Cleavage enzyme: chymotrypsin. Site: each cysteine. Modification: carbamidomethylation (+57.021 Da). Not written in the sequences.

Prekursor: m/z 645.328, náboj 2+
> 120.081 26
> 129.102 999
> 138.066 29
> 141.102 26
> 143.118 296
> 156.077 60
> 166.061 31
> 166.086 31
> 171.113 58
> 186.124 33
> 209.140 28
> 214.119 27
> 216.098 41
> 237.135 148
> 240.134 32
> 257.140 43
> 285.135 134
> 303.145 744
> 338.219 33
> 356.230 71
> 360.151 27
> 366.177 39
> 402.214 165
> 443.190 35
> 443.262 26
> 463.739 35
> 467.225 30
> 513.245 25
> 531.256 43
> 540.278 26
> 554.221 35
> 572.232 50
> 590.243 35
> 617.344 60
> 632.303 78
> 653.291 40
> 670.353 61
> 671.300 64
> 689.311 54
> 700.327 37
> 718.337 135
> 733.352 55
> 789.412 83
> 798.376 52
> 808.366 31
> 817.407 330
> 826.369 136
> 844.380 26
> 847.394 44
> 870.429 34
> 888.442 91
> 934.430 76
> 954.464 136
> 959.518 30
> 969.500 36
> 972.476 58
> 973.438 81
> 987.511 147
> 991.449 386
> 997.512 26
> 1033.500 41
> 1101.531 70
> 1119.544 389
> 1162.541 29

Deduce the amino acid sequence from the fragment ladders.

The neutral mass of the precursor (m/z 645.328, 2+) is 1288.641 Da.

The y ladder begins at 19.018 (water plus a proton) and is read from the C-terminus:
y1 166.086: +147.068 = F
y2 303.145: +137.059 = H
y3 402.214: +99.069 = V
y4 531.256: +129.042 = E
y5 632.303: +101.047 = T
y6 733.352: +101.049 = T
y7 847.394: +114.042 = N
y8 934.430: +87.036 = S
y9 991.449: +57.019 = G
y10 1119.544: +128.095 = K
From the last y ion up to MH+: 170.10 = maybe A + V, or G + L/I; order not shown

b ladder, starting at 1.007 for a proton, read from the N-terminus:
b2 171.113: +170.106 = maybe A + V, or G + L/I; order not shown
b4 356.230: +185.117 = maybe G + K; order not shown
b5 443.262: +87.032 = S
b 888.442: +445.180 = residues left unassigned
b 987.511: +99.069 = V
The last b ion falls 284.13 short of MH+ minus water, which corresponds to maybe F + H; order not shown

Result: [gap 170.106]KGSNTTEVHF, incomplete where a mass is shown.

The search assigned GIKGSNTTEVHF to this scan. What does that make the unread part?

170.106 Da is GI, whose residues add up to 170.106.
The peptide's calculated mass is 1288.641 Da.

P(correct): 99%
Fragment matches: imm(F) = 120.081 | a2 = 143.118 | y1 = 166.086 | b2 = 171.113 | KG internal = 186.124 | VH-CO internal = 209.140 | NT internal = 216.098 | VH internal = 237.135 | y2-H2O = 285.135 | y2 = 303.145 | b4-H2O = 338.219 | b4 = 356.230 | GSNT internal = 360.151 | EVH internal = 366.177 | y3 = 402.214 | b5 = 443.262 | TEVH internal = 467.225 | y4-H2O = 513.245 | y4 = 531.256 | b6-NH3 = 540.278 | y5 = 632.303 | y6 = 733.352 | y7 = 847.394 | b9-H2O = 870.429 | b9 = 888.442 | y8 = 934.430 | a10 = 959.518 | b10-H2O = 969.500 | y9-H2O = 973.438 | b10 = 987.511 | y9 = 991.449 | y10-H2O = 1101.531 | y10 = 1119.544